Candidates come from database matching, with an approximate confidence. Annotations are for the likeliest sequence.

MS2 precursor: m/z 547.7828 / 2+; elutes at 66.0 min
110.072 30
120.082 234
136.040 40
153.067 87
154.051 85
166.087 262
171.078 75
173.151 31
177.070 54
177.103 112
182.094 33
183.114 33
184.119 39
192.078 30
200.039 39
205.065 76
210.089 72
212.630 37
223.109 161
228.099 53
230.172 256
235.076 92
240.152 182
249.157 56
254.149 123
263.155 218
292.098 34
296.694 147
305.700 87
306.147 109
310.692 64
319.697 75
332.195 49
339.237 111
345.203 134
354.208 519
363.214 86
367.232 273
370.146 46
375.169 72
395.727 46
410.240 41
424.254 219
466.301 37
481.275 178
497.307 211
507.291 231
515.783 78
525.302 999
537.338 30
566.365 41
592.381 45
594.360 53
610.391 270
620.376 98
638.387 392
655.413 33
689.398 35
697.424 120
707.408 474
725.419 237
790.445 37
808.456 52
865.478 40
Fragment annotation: 166.087 = y1 +F | 223.109 = y2 +G | 370.146 = y3 +M(+15.99) | 367.232 = b1 +(+229.16)-H | 424.254 = b2 +G | 525.302 = b3 +T | 638.387 = b4 +L | 319.697 = b4^2 | 725.419 = b5 +S | 363.214 = b5^2 | 306.147 = y3-64 | 507.291 = b3-18 | 620.376 = b4-18 | 310.692 = b4-18^2 | 707.408 = b5-18 | 354.208 = b5-18^2 | 808.456 = b6-64 | 865.478 = b7-64 | 339.237 = a1 | 497.307 = a3 | 610.391 = a4 | 697.424 = a5 | 515.783 = p-64^2 | 177.070 = M(+15.99)G-28 internal | 205.065 = M(+15.99)G internal | 235.076 = SM(+15.99) internal | 292.098 = SM(+15.99)G internal | 110.072 = immonium H | 120.082 = immonium F | 230.172 = cleaved tag
Assignment: (+229.16)-HGTLSM(+15.99)GF
Reliability: high
Mods: a TMT 6/10/11-plex tag on the N-terminus and oxidation on M6; Chemical formula: C45[13C]4H76N11[15N]O14S; Precursor error: +7.4 ppm; Matched intensity: 71%; Cleavages seen: 7 of 7; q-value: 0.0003; From protein: Anaerobic ribonucleoside-triphosphate reductase (Dhaf_0351, B8G1P5); Position in protein: 558-565; Peptide ends: one end was not made by the enzyme

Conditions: The sample was obtained from Desulfitobacterium hafniense DCB-2. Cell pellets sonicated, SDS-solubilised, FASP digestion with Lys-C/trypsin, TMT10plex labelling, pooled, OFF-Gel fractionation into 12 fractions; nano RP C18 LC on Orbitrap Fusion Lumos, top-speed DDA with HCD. The sample: strain: DCB-2; material: cells; extract: OFF-Gel peptide fraction; fraction: 09. Peptides were generated by digestion with trypsin. Fragmentation was carried out by HCD, with Orbitrap Fusion Lumos as the instrument.